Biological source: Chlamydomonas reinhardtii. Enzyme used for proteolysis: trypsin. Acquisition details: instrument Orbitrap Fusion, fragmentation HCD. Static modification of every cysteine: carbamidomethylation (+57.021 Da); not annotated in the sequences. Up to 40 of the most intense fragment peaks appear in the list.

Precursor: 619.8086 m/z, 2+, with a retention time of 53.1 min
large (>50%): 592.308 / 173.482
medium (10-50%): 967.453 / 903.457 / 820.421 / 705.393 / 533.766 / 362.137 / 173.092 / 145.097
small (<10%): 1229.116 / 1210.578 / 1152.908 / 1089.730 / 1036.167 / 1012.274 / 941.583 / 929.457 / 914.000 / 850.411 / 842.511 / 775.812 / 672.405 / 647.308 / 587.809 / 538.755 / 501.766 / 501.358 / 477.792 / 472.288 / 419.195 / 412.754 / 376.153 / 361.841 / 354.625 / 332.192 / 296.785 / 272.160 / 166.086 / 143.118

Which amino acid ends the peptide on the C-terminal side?
It is lysine (K).

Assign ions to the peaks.
332.192 is y4, 592.308 is y6, 705.393 is y7, 820.421 is y8, 967.453 is y9, 533.766 is y10++, 173.092 is b2, 272.160 is b3, 419.195 is b4, 647.308 is b6, 903.457 is y9-CH4SO, 501.766 is y10-CH4SO++, 145.097 is a2, 587.809 is p-CH4SO++, 362.137 is int VM(ox)D, 376.153 is int M(ox)DI

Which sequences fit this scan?
TAVM(ox)DIPYGGAK (99%)